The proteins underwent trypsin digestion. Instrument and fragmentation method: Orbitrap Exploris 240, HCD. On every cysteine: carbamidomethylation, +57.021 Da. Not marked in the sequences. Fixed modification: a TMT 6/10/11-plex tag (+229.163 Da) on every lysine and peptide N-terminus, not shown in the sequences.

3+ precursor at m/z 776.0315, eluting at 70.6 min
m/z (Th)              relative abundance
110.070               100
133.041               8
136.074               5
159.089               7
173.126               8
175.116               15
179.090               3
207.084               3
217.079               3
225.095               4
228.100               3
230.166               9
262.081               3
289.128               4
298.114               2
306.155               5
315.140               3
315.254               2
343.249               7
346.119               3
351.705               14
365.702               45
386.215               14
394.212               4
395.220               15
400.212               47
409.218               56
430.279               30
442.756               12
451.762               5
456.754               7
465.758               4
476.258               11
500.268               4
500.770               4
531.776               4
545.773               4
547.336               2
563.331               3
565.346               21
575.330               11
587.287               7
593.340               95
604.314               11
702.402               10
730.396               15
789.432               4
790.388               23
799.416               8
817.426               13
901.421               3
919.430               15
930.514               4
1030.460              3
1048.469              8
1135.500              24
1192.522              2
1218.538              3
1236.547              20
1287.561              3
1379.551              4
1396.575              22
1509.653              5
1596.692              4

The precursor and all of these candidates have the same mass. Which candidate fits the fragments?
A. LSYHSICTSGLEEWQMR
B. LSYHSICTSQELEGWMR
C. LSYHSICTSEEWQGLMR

The answer is C. Matched b and y ions stand at 18 for A, 18 for B and 22 for C.

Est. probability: 99%
Identified fragments:
ion	m/z
immonium H	110.070
immonium C(cam)	133.041
immonium Y	136.074
immonium W	159.089
y1	175.116
int(HS-H2O)	207.084
int(SE)	217.079
int(HS)	225.095
intact tag	230.166
int(CT)	262.081
y2-NH3	289.128
y2	306.155
int(WQ)	315.140
a1	315.254
b1	343.249
int(SEE)	346.119
b4^2+	365.702
b5-H2O^2+	400.212
b5^2+	409.218
b2	430.279
b6-H2O^2+	456.754
b6^2+	465.758
y4	476.258
b7^2+	545.773
a3	565.346
b3-H2O	575.330
y5-NH3	587.287
b3	593.340
y5	604.314
a4	702.402
b4	730.396
a5	789.432
y6	790.388
b5-H2O	799.416
b5	817.426
y7-H2O	901.421
y7	919.430
b6	930.514
y8-H2O	1030.460
y8	1048.469
y9	1135.500
y10-H2O	1218.538
y10	1236.547
y11-NH3	1379.551
y11	1396.575
y12	1509.653
y13	1596.692